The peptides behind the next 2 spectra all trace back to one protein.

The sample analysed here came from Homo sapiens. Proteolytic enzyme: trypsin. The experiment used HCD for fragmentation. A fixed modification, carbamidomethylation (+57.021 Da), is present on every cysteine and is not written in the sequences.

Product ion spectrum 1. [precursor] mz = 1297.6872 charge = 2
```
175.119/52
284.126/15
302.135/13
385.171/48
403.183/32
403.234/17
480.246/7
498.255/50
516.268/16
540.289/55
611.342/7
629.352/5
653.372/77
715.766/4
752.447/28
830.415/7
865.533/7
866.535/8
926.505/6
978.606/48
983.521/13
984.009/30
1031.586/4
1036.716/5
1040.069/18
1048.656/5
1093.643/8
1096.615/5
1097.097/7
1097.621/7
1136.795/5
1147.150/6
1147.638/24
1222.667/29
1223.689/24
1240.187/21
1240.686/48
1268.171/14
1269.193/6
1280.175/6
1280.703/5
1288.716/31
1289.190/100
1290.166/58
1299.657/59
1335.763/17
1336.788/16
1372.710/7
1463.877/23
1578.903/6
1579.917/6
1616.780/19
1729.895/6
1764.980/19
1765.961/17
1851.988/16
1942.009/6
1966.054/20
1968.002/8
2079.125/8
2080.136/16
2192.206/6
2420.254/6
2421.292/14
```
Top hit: DSVTILNSGEDKIEDILVLHLDR
Confidence: 99%
Assigned peaks: 175.12 -> y1; 284.13 -> b3-H2O; 302.14 -> b3; 385.17 -> b4-H2O; 403.18 -> b4; 403.23 -> y3; 498.26 -> b5-H2O; 516.27 -> b5; 540.29 -> y4; 611.34 -> b6-H2O; 629.35 -> b6; 653.37 -> y5; 752.45 -> y6; 830.42 -> b8; 865.53 -> y7; 866.54 -> y7 M+1; 926.51 -> y16²⁺; 978.61 -> y8; 983.52 -> y17²⁺; 1040.07 -> y18²⁺; 1093.64 -> y9; 1096.62 -> y19²⁺; 1147.15 -> y20²⁺; 1222.67 -> y10; 1240.19 -> y22²⁺; 1240.69 -> y22²⁺ M+1; 1289.19 -> parent-NH3²⁺; 1335.76 -> y11; 1372.71 -> b13; 1463.88 -> y12; 1578.90 -> y13; 1579.92 -> y13 M+1; 1616.78 -> b15; 1764.98 -> y15; 1851.99 -> y16; 1942.01 -> b18; 1966.05 -> y17; 2079.13 -> y18; 2080.14 -> y18 M+1; 2192.21 -> y19; 2420.25 -> b22

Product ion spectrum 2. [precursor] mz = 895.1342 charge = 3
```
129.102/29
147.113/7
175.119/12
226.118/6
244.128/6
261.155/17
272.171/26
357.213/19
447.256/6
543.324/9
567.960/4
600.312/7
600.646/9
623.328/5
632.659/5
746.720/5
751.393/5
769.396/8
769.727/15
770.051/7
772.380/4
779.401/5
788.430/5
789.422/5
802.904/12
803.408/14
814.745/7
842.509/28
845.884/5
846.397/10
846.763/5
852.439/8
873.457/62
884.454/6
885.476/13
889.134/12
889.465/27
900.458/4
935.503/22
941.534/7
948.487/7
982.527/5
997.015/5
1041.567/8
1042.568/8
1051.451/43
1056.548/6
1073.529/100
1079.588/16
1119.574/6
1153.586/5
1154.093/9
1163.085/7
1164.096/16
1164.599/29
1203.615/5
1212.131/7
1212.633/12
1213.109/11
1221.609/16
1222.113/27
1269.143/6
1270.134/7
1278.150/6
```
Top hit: KIN(deam)SQNQPTGIHREPPPPPFSVNK
Confidence: 98%
Assigned peaks: 129.10 -> y1-H2O; 147.11 -> y1; 244.13 -> y2-NH3; 261.16 -> y2; 357.21 -> b3; 447.26 -> y4; 751.39 -> y13²⁺; 788.43 -> y7; 802.90 -> b14²⁺; 803.41 -> b14²⁺ M+1; 814.75 -> y22³⁺; 852.44 -> y23³⁺; 885.48 -> y8; 889.13 -> parent-H2O³⁺; 889.47 -> parent-NH3³⁺; 935.50 -> y17²⁺; 948.49 -> b17²⁺; 982.53 -> y9; 997.02 -> b18²⁺; 1056.55 -> y19²⁺; 1079.59 -> y10; 1153.59 -> b21-H2O²⁺; 1154.09 -> b21-H2O²⁺ M+1; 1164.10 -> y21²⁺; 1164.60 -> b11-H2O; 1203.62 -> b22-NH3²⁺; 1212.13 -> b22²⁺; 1212.63 -> b22²⁺ M+1; 1213.11 -> y22-NH3²⁺; 1221.61 -> y22²⁺; 1222.11 -> y22²⁺ M+1; 1269.14 -> b23²⁺; 1278.15 -> y23²⁺

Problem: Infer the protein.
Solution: Inositol polyphosphate 5-phosphatase OCRL (OCRL, Q01968).

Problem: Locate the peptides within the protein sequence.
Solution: KINSQNQPTGIHREPPPPPFSVNK (163-186), DSVTILNSGEDKIEDILVLHLDR (641-663).

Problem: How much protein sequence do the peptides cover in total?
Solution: Covered: 47 of 901 residues = 5%.